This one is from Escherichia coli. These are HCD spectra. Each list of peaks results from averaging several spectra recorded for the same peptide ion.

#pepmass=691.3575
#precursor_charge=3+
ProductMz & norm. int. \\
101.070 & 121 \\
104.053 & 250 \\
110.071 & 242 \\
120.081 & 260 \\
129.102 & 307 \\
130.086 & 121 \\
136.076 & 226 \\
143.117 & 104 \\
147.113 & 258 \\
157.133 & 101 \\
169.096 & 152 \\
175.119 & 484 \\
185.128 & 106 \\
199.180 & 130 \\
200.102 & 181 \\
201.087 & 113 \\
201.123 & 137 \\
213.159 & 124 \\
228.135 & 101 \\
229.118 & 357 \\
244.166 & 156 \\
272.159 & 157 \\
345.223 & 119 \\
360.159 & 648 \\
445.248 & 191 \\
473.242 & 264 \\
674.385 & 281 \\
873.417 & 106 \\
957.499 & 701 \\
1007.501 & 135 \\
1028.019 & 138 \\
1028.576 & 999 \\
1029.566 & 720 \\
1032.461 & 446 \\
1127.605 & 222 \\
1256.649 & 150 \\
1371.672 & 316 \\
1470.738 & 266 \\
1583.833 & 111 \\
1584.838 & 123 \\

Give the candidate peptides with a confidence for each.
IDM(ox)IIVDEGIPADSLEGLR 99%

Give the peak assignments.
175.119 [y1]; 345.223 [y3]; 674.385 [y6]; 957.499 [y9]; 1127.605 [y11]; 1256.649 [y12]; 1371.672 [y13]; 1470.738 [y14]; 1583.833 [y15]; 229.118 [b2]; 201.123 [a2]; 104.053 [imm M]; 1584.838 [y15 13C]

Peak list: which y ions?
y1, y3, y6, y9, y11, y12, y13, y14 and y15.

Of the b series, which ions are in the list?
b2.

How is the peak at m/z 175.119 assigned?
The identity of the m/z 175.119 peak is y1: the last residue (R), charge 1+.